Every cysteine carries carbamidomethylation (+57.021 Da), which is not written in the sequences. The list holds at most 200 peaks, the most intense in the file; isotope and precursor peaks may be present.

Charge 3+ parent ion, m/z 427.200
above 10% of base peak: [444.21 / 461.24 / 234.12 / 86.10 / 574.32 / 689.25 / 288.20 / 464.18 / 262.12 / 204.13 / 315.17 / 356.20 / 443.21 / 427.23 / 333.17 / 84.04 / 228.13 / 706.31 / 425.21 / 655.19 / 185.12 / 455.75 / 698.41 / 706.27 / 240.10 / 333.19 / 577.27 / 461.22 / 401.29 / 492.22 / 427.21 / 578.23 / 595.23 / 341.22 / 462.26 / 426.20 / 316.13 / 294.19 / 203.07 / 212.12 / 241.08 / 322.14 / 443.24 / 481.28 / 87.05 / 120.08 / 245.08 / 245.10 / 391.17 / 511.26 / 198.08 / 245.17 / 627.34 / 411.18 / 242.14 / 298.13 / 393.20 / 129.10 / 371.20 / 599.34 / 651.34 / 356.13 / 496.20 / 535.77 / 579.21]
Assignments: 204.13 [y2 +GK], 333.17 [y3 +E], 461.24 [y4 +Q], 574.32 [y5 +L], 262.12 [b2 +NF], 464.18 [b4 +SD], 578.23 [b5 +N], 706.27 [b6 +Q], 315.17 [y3-H2O], 444.21 [y4-NH3], 689.25 [b6-NH3], 87.05 [a1], 234.12 [a2], 203.07 [int SD], 84.04 [immonium E-H2O], 86.10 [immonium L/I], 120.08 [immonium F]
Best hit: NFSDNQLQEGK
ID confidence: very high, 99%
Alternative assignments: none in contention
PTMs: none; Elemental formula: C53H82N16O21; Calculated mass: 1278.5840 Da; Backbone bonds with an ion: 7 of 10; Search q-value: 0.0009; Precursor neutral mass: 1278.578 Da; Residues the ladder does not order: N1-F2, S3-D4, G10-K11

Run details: The biological material was derived from Homo sapiens. Conditions of this sample: strain: induced pluripotent stem cell line 606A1, passage 46; material: cell lysate. Digested with trypsin. The instrument was TripleTOF 5600.